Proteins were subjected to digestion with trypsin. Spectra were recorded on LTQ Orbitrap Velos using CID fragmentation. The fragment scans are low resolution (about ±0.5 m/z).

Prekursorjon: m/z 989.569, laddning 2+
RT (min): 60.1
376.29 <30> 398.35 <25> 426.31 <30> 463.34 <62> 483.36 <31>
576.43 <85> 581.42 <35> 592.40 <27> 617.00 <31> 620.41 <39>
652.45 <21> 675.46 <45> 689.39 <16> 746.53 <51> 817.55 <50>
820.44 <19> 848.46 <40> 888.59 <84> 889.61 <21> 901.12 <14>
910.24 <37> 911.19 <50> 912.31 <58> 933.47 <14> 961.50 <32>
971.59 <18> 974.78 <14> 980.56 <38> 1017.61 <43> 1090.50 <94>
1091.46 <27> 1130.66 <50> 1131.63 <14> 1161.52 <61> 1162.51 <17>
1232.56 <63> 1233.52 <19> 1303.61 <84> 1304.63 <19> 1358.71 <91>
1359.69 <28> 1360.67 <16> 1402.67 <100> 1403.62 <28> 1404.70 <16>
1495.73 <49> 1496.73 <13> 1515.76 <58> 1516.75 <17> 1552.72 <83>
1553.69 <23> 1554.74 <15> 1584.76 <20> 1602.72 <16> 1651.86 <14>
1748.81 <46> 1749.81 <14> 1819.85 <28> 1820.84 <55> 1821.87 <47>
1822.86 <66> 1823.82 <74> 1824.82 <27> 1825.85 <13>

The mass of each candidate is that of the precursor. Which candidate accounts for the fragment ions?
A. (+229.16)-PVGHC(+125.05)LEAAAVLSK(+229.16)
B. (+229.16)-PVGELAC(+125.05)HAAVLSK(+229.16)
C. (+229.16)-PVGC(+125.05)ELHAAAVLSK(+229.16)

Answer: A
Number of matched b and y ions: 28 for A, 20 for B and 22 for C.

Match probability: 99%
Peaks accounted for: 1402.67 is b11 | 1090.50 is b7 | 1358.71 is y10 | 576.43 is y3 | 888.59 is y7 | 1303.61 is b10 | 1552.72 is y12 | 1232.56 is b9 | 463.34 is y2 | 1161.52 is b8 | 1515.76 is b12 | 746.53 is y5 | 817.55 is y6 | 1130.66 is y9 | 1495.73 is y11 | 675.46 is y4 | 1017.61 is y8 | 848.46 is b5 | 620.41 is b4 | 980.56 is p-H2O^2 | 581.42 is b8^2 | 961.50 is b6 | 617.00 is b9^2 | 483.36 is b3 | 426.31 is b2 | 376.29 is y1 | 1403.62 is b11 13C | 1359.69 is y10 13C | 592.40 is a4 | 1091.46 is b7 13C | 398.35 is a2 | 1553.69 is y12 13C | 652.45 is b10^2 | 889.61 is y7 13C | 1584.76 is b13-H2O | 820.44 is a5 | 1304.63 is b10 13C | 1233.52 is b9 13C | 1162.51 is b8 13C | 1516.75 is b12 13C | 1602.72 is b13 | 1651.86 is y13 | 1131.63 is y9 13C | 933.47 is a6 | 1496.73 is y11 13C